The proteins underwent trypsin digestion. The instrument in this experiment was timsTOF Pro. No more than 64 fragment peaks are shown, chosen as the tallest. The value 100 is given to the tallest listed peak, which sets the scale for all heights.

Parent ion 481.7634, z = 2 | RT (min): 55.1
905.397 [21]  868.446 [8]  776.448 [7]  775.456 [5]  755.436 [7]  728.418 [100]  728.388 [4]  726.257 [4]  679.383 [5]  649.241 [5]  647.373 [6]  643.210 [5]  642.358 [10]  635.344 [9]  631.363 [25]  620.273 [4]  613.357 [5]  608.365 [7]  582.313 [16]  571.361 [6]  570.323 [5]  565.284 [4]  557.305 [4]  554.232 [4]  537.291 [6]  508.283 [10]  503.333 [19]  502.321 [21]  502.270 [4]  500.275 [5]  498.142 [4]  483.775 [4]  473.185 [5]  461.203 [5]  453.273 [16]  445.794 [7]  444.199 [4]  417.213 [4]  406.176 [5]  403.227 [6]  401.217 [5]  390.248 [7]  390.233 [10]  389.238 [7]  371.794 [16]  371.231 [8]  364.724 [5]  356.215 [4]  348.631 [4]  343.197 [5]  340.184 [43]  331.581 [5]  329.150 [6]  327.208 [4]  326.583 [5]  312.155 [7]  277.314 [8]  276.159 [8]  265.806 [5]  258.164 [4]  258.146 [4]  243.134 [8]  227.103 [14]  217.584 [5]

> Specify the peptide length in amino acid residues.
Residue count: 8.

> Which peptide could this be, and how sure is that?
AYPEILEK 99%

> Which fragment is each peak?
258.146,y2-H2O
276.159,y2
340.184,internal PEI
356.215,internal EIL
371.231,y3-H2O
389.238,y3
453.273,internal PEIL
461.203,b4
502.321,y4
582.313,internal PEILE
613.357,y5-H2O
631.363,y5
728.418,y6

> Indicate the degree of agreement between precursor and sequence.
We calculate m/z 481.7633, so the error is +0.2 ppm.

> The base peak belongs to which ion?
Ion y6 is the peak at m/z 728.418: the last 6 residues (PEILEK), charge 1+.

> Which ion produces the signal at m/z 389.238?
The peak at m/z 389.238 belongs to y3, i.e. the last 3 residues (LEK), charge 1+.